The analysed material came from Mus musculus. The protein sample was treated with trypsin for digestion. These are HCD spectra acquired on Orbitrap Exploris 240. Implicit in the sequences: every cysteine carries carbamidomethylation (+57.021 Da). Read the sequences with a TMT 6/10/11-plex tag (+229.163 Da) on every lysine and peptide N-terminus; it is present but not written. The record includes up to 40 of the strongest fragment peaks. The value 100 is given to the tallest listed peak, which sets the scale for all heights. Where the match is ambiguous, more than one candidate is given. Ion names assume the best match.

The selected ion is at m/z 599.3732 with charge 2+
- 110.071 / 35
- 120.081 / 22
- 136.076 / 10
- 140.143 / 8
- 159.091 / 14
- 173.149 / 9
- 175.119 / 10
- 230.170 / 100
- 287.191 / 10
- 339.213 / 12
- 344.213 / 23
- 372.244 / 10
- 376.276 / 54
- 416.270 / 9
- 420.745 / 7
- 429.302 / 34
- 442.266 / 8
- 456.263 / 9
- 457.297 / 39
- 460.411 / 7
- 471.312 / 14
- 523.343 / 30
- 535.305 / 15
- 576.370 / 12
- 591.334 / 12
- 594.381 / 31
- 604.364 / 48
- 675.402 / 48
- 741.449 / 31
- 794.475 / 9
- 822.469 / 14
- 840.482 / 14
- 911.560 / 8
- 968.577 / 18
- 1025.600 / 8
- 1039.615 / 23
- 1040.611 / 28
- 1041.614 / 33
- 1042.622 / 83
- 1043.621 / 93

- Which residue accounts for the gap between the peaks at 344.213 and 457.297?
  Gap 113.084: leucine or isoleucine (L/I), residue mass 113.084.

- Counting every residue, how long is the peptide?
  Number of residues: 7.

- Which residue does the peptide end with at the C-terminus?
  That is lysine (K).

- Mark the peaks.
  376.276	y1+ +K
741.449	y4+ +LDH
287.191	b1+ +G
344.213	b2+ +G
457.297	b3+ +I
822.469	b6+ +LDH
429.302	a3+
794.475	a6+
110.071	immonium H
230.170	tag ion

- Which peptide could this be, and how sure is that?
  GGILDHK - fairly high; or NLPGPNK - very low
More than one sequence is compatible with the scan.

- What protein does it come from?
  alpha-1,2-Mannosidase (Man1c1, Q6NXK9), residues 436 to 442.

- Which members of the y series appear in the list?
  y1 and y4.

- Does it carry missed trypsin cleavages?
  No.